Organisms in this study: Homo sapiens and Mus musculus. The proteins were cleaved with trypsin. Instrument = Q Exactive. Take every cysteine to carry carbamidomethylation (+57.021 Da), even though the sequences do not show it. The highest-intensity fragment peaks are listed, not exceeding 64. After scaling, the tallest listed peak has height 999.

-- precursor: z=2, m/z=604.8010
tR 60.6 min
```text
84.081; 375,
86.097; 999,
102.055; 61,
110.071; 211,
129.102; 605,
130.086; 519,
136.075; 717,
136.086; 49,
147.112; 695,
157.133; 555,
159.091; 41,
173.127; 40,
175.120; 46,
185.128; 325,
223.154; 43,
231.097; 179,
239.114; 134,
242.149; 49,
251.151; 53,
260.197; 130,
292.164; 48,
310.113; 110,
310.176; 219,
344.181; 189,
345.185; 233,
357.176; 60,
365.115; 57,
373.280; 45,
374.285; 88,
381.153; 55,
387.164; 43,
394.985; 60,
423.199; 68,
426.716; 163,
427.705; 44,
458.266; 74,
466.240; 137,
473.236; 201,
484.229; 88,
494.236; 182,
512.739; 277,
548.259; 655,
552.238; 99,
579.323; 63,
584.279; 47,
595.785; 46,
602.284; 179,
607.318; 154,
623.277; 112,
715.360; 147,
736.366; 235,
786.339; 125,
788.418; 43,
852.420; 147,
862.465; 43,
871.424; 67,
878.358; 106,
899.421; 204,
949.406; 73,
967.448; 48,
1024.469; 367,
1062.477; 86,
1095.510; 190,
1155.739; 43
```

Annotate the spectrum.
84.081 is imm K-NH3, 86.097 is imm L/I, 102.055 is imm E, 110.071 is imm H, 129.102 is y1-H2O, 130.086 is y1-NH3, 136.075 is imm Y, 147.112 is y1, 157.133 is a2, 185.128 is b2, 223.154 is int HI-CO, 242.149 is b3, 251.151 is int HI, 292.164 is y2-H2O, 310.113 is int GDH, 310.176 is y2, 357.176 is b4, 381.153 is int AGDH, 423.199 is int GDHI, 426.716 is y6(2+), 466.240 is a5, 473.236 is y3, 484.229 is y7(2+), 494.236 is b5, 512.739 is y8(2+), 548.259 is y9(2+), 579.323 is a6, 584.279 is y4-H2O, 595.785 is p-H2O(2+), 602.284 is y4, 607.318 is b6, 715.360 is y5, 736.366 is b7, 852.420 is y6, 871.424 is a8, 899.421 is b8, 967.448 is y7, 1024.469 is y8, 1062.477 is b9, 1095.510 is y9

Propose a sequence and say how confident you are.
LAGDHIEYYK (very strong)